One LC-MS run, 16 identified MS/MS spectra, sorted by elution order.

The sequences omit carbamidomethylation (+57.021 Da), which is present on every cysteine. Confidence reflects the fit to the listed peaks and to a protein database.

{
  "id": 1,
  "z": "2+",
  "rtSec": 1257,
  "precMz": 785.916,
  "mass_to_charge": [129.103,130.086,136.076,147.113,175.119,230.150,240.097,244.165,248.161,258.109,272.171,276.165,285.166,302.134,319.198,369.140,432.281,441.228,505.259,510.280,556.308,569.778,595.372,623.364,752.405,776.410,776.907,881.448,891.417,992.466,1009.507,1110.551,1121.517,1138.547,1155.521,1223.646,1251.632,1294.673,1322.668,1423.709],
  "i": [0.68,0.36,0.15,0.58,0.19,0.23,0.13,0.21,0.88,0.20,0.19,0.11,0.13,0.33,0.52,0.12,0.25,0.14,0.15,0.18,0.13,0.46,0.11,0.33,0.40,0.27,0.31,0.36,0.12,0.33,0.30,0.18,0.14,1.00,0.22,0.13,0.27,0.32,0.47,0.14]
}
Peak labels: 147.113 (y1 +K) | 248.161 (y2 +T) | 319.198 (y3 +A) | 432.281 (y4 +L) | 285.166 (b3 +RGA) | 510.280 (b5 +PQ) | 623.364 (b6 +I) | 752.405 (b7 +E) | 881.448 (b8 +E) | 441.228 (b8++) | 1009.507 (b9 +Q) | 505.259 (b9++) | 1138.547 (b10 +E) | 569.778 (b10++) | 1251.632 (b11 +L) | 1322.668 (b12 +A) | 1423.709 (b13 +T) | 129.103 (y1-H2O) | 130.086 (y1-NH3) | 230.150 (y2-H2O) | 1121.517 (b10-NH3) | 595.372 (a6) | 1110.551 (a10) | 1223.646 (a11) | 1294.673 (a12) | 776.410 (precursor-H2O++) | 776.907 (precursor-NH3++) | 240.097 (int EQ-H2O) | 258.109 (int EQ)
Top candidate: RGAPQIEEQELATK picked at isotope +1 [secure, 99%]
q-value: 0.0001; Precursor neutral mass: 1569.817 Da (M+1 peak)

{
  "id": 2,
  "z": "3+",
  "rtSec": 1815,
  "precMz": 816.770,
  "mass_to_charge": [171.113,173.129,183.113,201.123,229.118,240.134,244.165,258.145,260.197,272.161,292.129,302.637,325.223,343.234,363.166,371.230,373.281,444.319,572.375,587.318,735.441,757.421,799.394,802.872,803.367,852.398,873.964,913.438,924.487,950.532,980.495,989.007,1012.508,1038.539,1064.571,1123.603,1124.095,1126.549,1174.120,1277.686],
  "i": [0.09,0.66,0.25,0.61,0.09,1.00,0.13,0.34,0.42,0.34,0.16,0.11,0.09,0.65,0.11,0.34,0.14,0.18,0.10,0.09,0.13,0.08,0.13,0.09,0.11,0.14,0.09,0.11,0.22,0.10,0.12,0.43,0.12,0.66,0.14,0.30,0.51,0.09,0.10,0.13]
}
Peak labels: 260.197 (y2 +IK) | 373.281 (y3 +I) | 444.319 (y4 +A) | 572.375 (y5 +Q) | 735.441 (y6 +Y) | 950.532 (y8 +SQ) | 1064.571 (y9 +N) | 1277.686 (y11 +NV) | 873.964 (y15++) | 924.487 (y16++ +T) | 989.007 (y17++ +E) | 1038.539 (y18++ +V) | 1123.603 (y20++ +GI) | 1174.120 (y21++ +T) | 201.123 (b2 +VT) | 258.145 (b3 +G) | 371.230 (b4 +I) | 980.495 (y17-NH3++) | 183.113 (b2-H2O) | 240.134 (b3-H2O) | 173.129 (a2) | 343.234 (a4) | 171.113 (int GI) | 229.118 (int VE) | 272.161 (int TGI) | 292.129 (int QY) | 363.166 (int YQA) | 1124.095 (y20++ isotope)
Top candidate: VTGIVETTRPDNVNSQYQAIIK picked at isotope +2 [secure, 99%]
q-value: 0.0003; Precursor neutral mass: 2447.288 Da (M+2 peak)

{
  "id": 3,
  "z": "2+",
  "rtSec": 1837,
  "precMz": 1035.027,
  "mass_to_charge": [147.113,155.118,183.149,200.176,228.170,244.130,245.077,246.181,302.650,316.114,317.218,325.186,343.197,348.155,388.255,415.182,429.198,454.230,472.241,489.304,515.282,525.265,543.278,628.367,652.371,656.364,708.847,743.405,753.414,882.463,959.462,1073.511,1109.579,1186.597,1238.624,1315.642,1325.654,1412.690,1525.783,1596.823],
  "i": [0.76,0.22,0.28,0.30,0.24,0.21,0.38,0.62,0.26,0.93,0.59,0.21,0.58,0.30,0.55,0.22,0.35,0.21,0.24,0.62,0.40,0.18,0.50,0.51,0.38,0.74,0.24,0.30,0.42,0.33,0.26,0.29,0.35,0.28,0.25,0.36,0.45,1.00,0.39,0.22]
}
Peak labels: 147.113 (y1 +K) | 246.181 (y2 +V) | 317.218 (y3 +A) | 388.255 (y4 +A) | 489.304 (y5 +T) | 652.371 (y6 +Y) | 753.414 (y7 +T) | 882.463 (y8 +E) | 1109.579 (y10 +NL) | 1238.624 (y11 +E) | 1325.654 (y12 +S) | 1412.690 (y13 +S) | 1525.783 (y14 +L) | 1596.823 (y15 +A) | 228.170 (b2 +KV) | 343.197 (b3 +D) | 472.241 (b4 +E) | 543.278 (b5 +A) | 656.364 (b6 +L) | 959.462 (b9 +SSE) | 1073.511 (b10 +N) | 1186.597 (b11 +L) | 1315.642 (b12 +E) | 708.847 (b13++ +T) | 325.186 (b3-H2O) | 454.230 (b4-H2O) | 525.265 (b5-H2O) | 200.176 (a2) | 515.282 (a5) | 628.367 (a6) | 244.130 (int TAA) | 245.077 (int DE) | 316.114 (int DEA) | 415.182 (int VDEA) | 429.198 (int DEAL)
Top candidate: KVDEALSSENLETYTAAVK picked at isotope +1 [secure, 99%]
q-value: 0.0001; Precursor neutral mass: 2068.039 Da (M+1 peak)

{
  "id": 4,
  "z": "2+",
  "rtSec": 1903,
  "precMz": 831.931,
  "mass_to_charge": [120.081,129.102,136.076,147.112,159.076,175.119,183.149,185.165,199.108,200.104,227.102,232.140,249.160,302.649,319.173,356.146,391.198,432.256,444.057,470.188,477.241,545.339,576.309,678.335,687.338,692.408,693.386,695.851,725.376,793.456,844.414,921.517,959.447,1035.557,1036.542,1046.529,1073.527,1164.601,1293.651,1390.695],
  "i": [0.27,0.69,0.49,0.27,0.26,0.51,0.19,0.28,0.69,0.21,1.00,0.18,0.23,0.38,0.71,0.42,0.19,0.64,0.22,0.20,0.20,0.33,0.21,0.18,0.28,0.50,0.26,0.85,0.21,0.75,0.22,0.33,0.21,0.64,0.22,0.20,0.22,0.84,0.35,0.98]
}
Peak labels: 175.119 (y1 +R) | 232.140 (y2 +G) | 319.173 (y3 +S) | 432.256 (y4 +I) | 545.339 (y5 +I) | 692.408 (y6 +F) | 793.456 (y7 +T) | 921.517 (y8 +Q) | 1035.557 (y9 +N) | 1164.601 (y10 +E) | 1293.651 (y11 +E) | 1390.695 (y12 +P) | 695.851 (y12++) | 159.076 (b2 +TG) | 687.338 (y12-NH3++) | 199.108 (int PE-CO) | 227.102 (int PE) | 356.146 (int PEE) | 470.188 (int PEEN) | 120.081 (immonium F)
Top candidate: TGIPEENQTFIISGR picked at isotope +1 [secure, 99%]
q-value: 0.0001; Precursor neutral mass: 1661.847 Da (M+1 peak)

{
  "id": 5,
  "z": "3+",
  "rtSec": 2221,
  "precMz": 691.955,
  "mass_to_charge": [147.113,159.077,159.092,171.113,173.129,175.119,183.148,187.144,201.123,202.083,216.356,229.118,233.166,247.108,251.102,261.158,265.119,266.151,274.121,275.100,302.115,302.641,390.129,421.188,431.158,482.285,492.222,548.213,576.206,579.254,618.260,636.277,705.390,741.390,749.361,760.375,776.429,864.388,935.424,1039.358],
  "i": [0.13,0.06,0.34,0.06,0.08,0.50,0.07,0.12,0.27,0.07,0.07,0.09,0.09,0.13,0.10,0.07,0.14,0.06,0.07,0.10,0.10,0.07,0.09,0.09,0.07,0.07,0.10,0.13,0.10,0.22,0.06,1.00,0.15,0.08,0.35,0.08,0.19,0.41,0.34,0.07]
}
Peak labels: 175.119 (y1 +R) | 421.188 (y3 +MD) | 492.222 (y4 +A) | 579.254 (y5 +S) | 636.277 (y6 +G) | 749.361 (y7 +I) | 864.388 (y8 +D) | 935.424 (y9 +A) | 1039.358 (b8) | 618.260 (y6-H2O) | 275.100 (b2-H2O) | 390.129 (b3-H2O) | 576.206 (b4-H2O) | 265.119 (a2) | 159.077 (int SA) | 171.113 (int VA) | 201.123 (int DI-CO) | 202.083 (int SN) | 229.118 (int DI) | 302.115 (int DW) | 431.158 (int DWE) | 159.092 (immonium W)
Top candidate: EYDWEDSNVADIGSAMDR picked at isotope +1 [secure, 98%]
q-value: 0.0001; Precursor neutral mass: 2072.843 Da (M+1 peak)

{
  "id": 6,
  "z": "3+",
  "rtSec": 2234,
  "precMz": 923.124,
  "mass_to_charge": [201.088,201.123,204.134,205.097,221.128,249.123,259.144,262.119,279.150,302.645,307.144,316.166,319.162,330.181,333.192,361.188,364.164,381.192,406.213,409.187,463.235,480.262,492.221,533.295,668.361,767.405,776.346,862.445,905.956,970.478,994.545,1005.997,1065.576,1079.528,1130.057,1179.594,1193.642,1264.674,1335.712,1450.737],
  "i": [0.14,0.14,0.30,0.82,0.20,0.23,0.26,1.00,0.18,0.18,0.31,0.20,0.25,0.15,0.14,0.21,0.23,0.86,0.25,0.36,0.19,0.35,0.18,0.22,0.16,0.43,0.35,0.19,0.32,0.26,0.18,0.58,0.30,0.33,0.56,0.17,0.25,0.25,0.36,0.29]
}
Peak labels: 204.134 (y2 +GK) | 319.162 (y3 +D) | 533.295 (y5 +TI) | 767.405 (y7 +PH) | 994.545 (y9 +AR) | 1065.576 (y10 +A) | 1193.642 (y11 +Q) | 1264.674 (y12 +A) | 1335.712 (y13 +A) | 668.361 (y13++) | 1450.737 (y14 +D) | 862.445 (y17++ +SSV) | 905.956 (y18++ +S) | 970.478 (y19++ +E) | 1005.997 (y20++ +A) | 1079.528 (y21++ +F) | 1130.057 (y22++ +T) | 1179.594 (y23++ +V) | 205.097 (b2 +GF) | 262.119 (b3 +G) | 409.187 (b4 +F) | 381.192 (a4) | 201.088 (int AE) | 201.123 (int VT) | 221.128 (int TF-CO) | 249.123 (int TF)
Top candidate: GFGFVTFAESSSVDAAQAARPHTIDGK picked at isotope +1 [secure, 99%]
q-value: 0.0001; Precursor neutral mass: 2766.350 Da (M+1 peak)

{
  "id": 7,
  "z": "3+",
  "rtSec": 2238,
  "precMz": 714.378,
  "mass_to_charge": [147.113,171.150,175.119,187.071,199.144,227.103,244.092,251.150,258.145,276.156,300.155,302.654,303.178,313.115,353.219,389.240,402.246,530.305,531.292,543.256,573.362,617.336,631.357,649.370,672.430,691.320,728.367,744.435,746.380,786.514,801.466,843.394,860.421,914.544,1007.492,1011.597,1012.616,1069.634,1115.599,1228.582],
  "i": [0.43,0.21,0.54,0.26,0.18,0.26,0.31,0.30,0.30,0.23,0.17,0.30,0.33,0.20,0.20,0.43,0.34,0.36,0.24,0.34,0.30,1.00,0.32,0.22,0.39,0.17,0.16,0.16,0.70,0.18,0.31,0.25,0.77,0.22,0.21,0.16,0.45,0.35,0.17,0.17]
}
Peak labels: 175.119 (y1 +R) | 303.178 (y2 +Q) | 402.246 (y3 +V) | 530.305 (y4 +Q) | 617.336 (y5 +S) | 746.380 (y6 +E) | 860.421 (y7 +N) | 1007.492 (y8 +F) | 187.071 (b2 +EG) | 300.155 (b3 +L) | 649.370 (b6 +VLH) | 728.367 (y6-H2O) | 843.394 (y7-NH3) | 631.357 (b6-H2O) | 744.435 (b7-H2O) | 801.466 (b8-H2O) | 914.544 (b9-H2O) | 244.092 (int NE) | 251.150 (int LH) | 258.145 (int GLS)
Top candidate: EGLVLHIGLSNFNESQVQR picked at isotope +1 [secure, 99%]
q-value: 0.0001; Precursor neutral mass: 2140.112 Da (M+1 peak)

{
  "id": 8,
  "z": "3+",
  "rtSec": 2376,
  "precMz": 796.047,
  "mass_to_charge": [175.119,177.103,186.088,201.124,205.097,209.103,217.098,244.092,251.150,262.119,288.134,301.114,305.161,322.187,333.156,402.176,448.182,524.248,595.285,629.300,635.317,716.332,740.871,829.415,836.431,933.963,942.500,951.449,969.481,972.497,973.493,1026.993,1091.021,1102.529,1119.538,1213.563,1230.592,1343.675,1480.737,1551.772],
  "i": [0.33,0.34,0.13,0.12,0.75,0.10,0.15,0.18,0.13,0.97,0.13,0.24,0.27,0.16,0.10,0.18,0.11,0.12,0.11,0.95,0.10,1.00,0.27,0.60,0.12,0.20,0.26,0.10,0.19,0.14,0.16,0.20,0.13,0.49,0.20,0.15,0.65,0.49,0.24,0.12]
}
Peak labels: 175.119 (y1 +R) | 629.300 (y5) | 716.332 (y6 +S) | 829.415 (y7 +L) | 942.500 (y8 +L) | 1102.529 (y9 +C) | 1230.592 (y10 +Q) | 1343.675 (y11 +L) | 1480.737 (y12 +H) | 740.871 (y12++) | 1551.772 (y13 +A) | 933.963 (y16++ +SDI) | 969.481 (y17++ +A) | 1026.993 (y18++ +D) | 1091.021 (y20++ +GA) | 1119.538 (y21++ +G) | 205.097 (b2 +FG) | 262.119 (b3 +G) | 333.156 (b4 +A) | 448.182 (b5 +D) | 1213.563 (y10-NH3) | 177.103 (a2) | 305.161 (a4) | 186.088 (int GGA) | 201.124 (int LS) | 209.103 (int AH) | 244.092 (int NE) | 251.150 (int HL) | 301.114 (int GGAD) | 322.187 (int IAH)
Top candidate: FGGADASDIAHLQCLLSPNNER picked at isotope +1 [secure, 99%]
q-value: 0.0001; Precursor neutral mass: 2385.119 Da (M+1 peak)

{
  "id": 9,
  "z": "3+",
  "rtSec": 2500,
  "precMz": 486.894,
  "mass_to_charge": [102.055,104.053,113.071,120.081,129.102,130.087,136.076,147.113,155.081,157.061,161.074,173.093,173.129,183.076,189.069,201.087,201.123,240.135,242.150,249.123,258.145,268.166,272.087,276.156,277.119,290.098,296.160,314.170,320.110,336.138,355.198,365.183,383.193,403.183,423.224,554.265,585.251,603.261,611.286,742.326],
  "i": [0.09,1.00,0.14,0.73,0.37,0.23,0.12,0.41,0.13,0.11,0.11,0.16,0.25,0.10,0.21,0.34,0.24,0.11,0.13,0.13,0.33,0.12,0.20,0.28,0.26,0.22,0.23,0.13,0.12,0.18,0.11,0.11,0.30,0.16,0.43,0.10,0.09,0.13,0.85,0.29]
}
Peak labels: 147.113 (y1 +K) | 276.156 (y2 +E) | 423.224 (y3 +F) | 554.265 (y4 +M) | 611.286 (y5 +G) | 742.326 (y6 +M) | 201.087 (b2 +EA) | 314.170 (b3 +L) | 603.261 (b6 +SSD) | 129.102 (y1-H2O) | 130.087 (y1-NH3) | 258.145 (y2-H2O) | 183.076 (b2-H2O) | 296.160 (b3-H2O) | 383.193 (b4-H2O) | 585.251 (b6-H2O) | 102.055 (a1) | 173.093 (a2) | 161.074 (int MG-CO) | 173.129 (int LS-CO) | 189.069 (int MG) | 201.123 (int LS) | 249.123 (int FE-CO) | 272.087 (int SSD-H2O) | 277.119 (int FE) | 290.098 (int SSD) | 320.110 (int MGM) | 336.138 (int GMF) | 403.183 (int LSSD) | 104.053 (immonium M) | 120.081 (immonium F)
Top candidate: EALSSDLMGMFEK picked at isotope +1 [secure, 99%]
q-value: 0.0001; Precursor neutral mass: 1457.660 Da (M+1 peak)

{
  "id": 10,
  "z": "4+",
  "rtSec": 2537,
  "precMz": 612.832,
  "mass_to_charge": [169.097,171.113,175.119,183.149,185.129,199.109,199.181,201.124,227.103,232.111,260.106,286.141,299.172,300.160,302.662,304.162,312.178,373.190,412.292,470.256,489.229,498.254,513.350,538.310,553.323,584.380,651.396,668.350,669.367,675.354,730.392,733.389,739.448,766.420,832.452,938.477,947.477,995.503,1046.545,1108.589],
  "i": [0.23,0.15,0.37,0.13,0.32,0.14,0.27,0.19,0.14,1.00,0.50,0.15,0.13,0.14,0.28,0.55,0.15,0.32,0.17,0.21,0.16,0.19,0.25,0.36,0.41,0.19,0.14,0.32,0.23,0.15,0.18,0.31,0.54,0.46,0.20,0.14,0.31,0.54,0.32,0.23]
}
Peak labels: 175.119 (y1 +R) | 312.178 (y2 +H) | 553.323 (y5 +GAI) | 668.350 (y6 +D) | 938.477 (y10) | 995.503 (y11 +G) | 498.254 (y11++) | 1108.589 (y12 +L) | 185.129 (b2 +LA) | 470.256 (b5 +VDA) | 286.141 (int AVD)
Top candidate: LAVDAIVNAANSSLLGGGGVDGAIHR picked at isotope +1 [probable, 90%]
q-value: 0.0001; Precursor neutral mass: 2447.299 Da (M+1 peak)

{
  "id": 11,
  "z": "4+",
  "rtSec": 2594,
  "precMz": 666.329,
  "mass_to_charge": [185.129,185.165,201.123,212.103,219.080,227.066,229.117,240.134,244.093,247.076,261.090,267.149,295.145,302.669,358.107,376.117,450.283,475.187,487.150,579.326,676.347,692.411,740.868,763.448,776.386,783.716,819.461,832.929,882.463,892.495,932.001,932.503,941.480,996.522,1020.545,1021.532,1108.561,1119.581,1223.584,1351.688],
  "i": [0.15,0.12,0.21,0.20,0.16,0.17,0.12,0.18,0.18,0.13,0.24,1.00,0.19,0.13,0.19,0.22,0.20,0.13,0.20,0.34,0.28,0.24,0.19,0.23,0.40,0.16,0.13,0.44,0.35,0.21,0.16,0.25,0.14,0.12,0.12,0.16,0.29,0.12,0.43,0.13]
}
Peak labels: 450.283 (y3 +KFR) | 579.326 (y4 +E) | 692.411 (y5 +L) | 763.448 (y6 +A) | 892.495 (y7 +E) | 1021.532 (y8 +E) | 1108.561 (y9 +S) | 1223.584 (y10 +D) | 1351.688 (y11 +K) | 676.347 (y11++) | 740.868 (y12++ +E) | 776.386 (y13++ +A) | 832.929 (y14++ +L) | 882.463 (y15++ +V) | 932.001 (y16++ +V) | 996.522 (y17++ +E) | 295.145 (b2 +FF) | 267.149 (a2) | 185.129 (int LA) | 201.123 (int EV-CO) | 219.080 (int DM-CO) | 229.117 (int EV) | 244.093 (int QD) | 247.076 (int DM) | 261.090 (int ME) | 358.107 (int DME-H2O) | 376.117 (int DME) | 475.187 (int DMEV) | 932.503 (y16++ isotope)
Top candidate: FFQDMEVVLAEKDSEEALEKFR picked at isotope +2 [secure, 98%]
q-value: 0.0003; Precursor neutral mass: 2661.287 Da (M+2 peak)

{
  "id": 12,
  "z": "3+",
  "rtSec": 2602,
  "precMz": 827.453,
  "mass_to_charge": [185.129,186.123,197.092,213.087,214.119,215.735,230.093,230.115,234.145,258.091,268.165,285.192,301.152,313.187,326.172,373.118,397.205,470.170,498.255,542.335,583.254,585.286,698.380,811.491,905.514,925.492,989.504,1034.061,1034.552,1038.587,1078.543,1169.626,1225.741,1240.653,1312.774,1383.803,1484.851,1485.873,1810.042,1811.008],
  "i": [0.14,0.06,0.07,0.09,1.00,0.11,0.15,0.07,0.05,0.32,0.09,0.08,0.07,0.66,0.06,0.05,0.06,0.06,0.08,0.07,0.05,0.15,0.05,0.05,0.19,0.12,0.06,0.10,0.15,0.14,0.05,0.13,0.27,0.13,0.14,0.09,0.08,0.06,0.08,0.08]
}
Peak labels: 542.335 (y6) | 1225.741 (y12) | 1312.774 (y13 +S) | 1383.803 (y14 +A) | 1484.851 (y15 +T) | 1810.042 (y18 +PDL) | 905.514 (y18++) | 1034.061 (y20++ +PC) | 214.119 (b2 +VN) | 313.187 (b3 +V) | 197.092 (b2-NH3) | 186.123 (a2) | 285.192 (a3) | 185.129 (int LA) | 213.087 (int PD) | 258.091 (int PC) | 268.165 (int PGL) | 326.172 (int PDL) | 373.118 (int CPD) | 470.170 (int PCPD) | 498.255 (int PDLTA) | 583.254 (int PCPDL) | 585.286 (int PDLTAS)
Top candidate: VNVVPCPDLTASPFGLLRPGLAGK picked at isotope +2 [probable, 90%]
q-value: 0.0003; Precursor neutral mass: 2479.337 Da (M+2 peak)

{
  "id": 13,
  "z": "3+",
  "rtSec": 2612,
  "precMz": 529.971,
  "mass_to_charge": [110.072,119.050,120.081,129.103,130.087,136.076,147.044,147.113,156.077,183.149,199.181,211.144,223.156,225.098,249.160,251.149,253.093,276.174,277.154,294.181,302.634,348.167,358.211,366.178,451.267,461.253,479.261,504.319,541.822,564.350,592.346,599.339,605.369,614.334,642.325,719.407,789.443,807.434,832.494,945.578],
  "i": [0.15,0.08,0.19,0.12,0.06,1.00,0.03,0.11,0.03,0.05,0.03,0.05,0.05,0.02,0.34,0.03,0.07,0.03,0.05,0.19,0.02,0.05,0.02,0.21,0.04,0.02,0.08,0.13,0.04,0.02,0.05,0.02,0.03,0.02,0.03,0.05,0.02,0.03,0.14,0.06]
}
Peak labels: 147.113 (y1 +K) | 294.181 (y2 +F) | 504.319 (y4 +PI) | 605.369 (y5 +T) | 719.407 (y6 +N) | 832.494 (y7 +L) | 945.578 (y8 +I) | 541.822 (y9++ +H) | 599.339 (y10++ +D) | 277.154 (b2 +YL) | 642.325 (b5 +LDH) | 129.103 (y1-H2O) | 130.087 (y1-NH3) | 249.160 (a2) | 614.334 (a5) | 183.149 (int PI-CO) | 211.144 (int PI) | 223.156 (int HI-CO) | 225.098 (int DH-CO) | 251.149 (int HI) | 253.093 (int DH) | 358.211 (int PIF) | 366.178 (int LDH) | 479.261 (int LLDH) | 110.072 (immonium H) | 120.081 (immonium F) | 136.076 (immonium Y)
Top candidate: YLLDHILNTPIFK picked at isotope +1 [secure, 99%]
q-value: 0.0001; Precursor neutral mass: 1586.891 Da (M+1 peak)

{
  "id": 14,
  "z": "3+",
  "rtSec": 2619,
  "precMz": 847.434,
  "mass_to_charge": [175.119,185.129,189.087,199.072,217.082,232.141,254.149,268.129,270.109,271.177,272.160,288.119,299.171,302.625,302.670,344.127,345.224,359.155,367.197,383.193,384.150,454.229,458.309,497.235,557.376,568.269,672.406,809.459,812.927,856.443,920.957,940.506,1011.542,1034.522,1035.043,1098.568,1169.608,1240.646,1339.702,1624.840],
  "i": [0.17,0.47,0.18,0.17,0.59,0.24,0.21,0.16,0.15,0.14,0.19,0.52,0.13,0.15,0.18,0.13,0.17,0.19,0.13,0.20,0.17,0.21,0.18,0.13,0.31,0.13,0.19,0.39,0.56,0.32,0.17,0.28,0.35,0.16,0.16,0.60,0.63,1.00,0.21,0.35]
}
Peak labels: 175.119 (y1 +R) | 232.141 (y2 +G) | 345.224 (y3 +L) | 458.309 (y4 +L) | 557.376 (y5 +V) | 672.406 (y6 +D) | 809.459 (y7 +H) | 940.506 (y8 +M) | 1011.542 (y9 +A) | 1098.568 (y10 +S) | 1169.608 (y11 +A) | 1240.646 (y12 +A) | 1339.702 (y13 +V) | 1624.840 (y16 +PTS) | 812.927 (y16++) | 856.443 (y17++ +S) | 920.957 (y18++ +E) | 1034.522 (y21++ +GGL) | 185.129 (b2 +AI) | 272.160 (b3 +S) | 254.149 (b3-H2O) | 383.193 (b4-H2O) | 454.229 (b5-H2O) | 568.269 (b7-H2O) | 189.087 (int TS) | 199.072 (int SE-H2O) | 217.082 (int SE) | 270.109 (int SEA-H2O) | 288.119 (int SEA) | 299.171 (int AGGL)
Top candidate: AISEAGGLESPTSVAASAMHDVLLGR picked at isotope +1 [secure, 99%]
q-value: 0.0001; Precursor neutral mass: 2539.280 Da (M+1 peak)

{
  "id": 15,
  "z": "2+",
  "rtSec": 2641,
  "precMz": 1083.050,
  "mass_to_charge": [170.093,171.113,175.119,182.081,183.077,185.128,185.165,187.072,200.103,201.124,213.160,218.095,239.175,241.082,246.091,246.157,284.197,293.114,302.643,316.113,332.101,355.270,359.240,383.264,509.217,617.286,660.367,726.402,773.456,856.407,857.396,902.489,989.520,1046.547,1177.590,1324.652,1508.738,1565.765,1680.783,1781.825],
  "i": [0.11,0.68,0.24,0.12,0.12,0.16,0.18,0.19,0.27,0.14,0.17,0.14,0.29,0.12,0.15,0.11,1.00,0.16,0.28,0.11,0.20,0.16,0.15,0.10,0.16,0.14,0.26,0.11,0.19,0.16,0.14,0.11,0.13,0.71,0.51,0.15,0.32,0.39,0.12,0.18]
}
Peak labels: 175.119 (y1 +R) | 246.157 (y2 +A) | 359.240 (y3 +L) | 660.367 (y6 +TAE) | 773.456 (y7 +I) | 902.489 (y8 +E) | 989.520 (y9 +S) | 1046.547 (y10 +G) | 1177.590 (y11 +M) | 1324.652 (y12 +F) | 1508.738 (y14 +PS) | 1565.765 (y15 +G) | 1680.783 (y16 +D) | 1781.825 (y17 +T) | 171.113 (b2 +VA) | 284.197 (b3 +L) | 383.264 (b4 +V) | 355.270 (a4) | 185.128 (int AL) | 185.165 (int LV-CO) | 201.124 (int VT) | 213.160 (int LV)
Top candidate: VALVTDGPSFMGSEITAELAR picked at isotope +1 [secure, 99%]
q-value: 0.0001; Precursor neutral mass: 2164.085 Da (M+1 peak)

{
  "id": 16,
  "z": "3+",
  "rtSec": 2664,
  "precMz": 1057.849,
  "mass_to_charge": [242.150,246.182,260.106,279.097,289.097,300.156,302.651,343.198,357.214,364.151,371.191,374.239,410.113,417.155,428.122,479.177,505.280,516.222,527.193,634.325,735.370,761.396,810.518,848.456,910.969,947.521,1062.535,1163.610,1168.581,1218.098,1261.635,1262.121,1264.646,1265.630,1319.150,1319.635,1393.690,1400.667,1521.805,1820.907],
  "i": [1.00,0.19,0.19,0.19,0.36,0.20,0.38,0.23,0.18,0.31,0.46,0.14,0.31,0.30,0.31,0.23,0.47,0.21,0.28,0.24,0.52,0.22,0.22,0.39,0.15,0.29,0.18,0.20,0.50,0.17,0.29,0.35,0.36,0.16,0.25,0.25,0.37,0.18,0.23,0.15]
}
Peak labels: 246.182 (y2 +VK) | 374.239 (y3 +Q) | 505.280 (y4 +M) | 634.325 (y5 +E) | 735.370 (y6 +T) | 848.456 (y7 +I) | 947.521 (y8 +V) | 1062.535 (y9 +D) | 1163.610 (y10 +T) | 1264.646 (y11 +T) | 1393.690 (y12 +E) | 1521.805 (y13 +K) | 761.396 (y13++) | 1820.907 (y16 +DAL) | 910.969 (y16++) | 1168.581 (y20++) | 1218.098 (y21++ +V) | 1261.635 (y22++ +S) | 1319.150 (y23++ +D) | 1400.667 (y24++ +Y) | 242.150 (b3 +AVA) | 371.191 (b4 +E) | 357.214 (y3-NH3) | 343.198 (a4) | 260.106 (int VC) | 279.097 (int YD) | 289.097 (int CQ) | 300.156 (int VAE) | 364.151 (int AEY) | 417.155 (int CQQ) | 479.177 (int AEYD) | 516.222 (int VCQQ)
Top candidate: AVAEYDSVCQQVDALKETTDVITEMQVK picked at isotope +1 [secure, 99%]
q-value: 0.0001; Precursor neutral mass: 3170.525 Da (M+1 peak)

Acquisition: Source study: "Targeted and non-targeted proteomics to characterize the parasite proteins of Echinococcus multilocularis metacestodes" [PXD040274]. organism=Echinococcus multilocularis. Protein digestion was performed with trypsin. Fragmentation was carried out by HCD.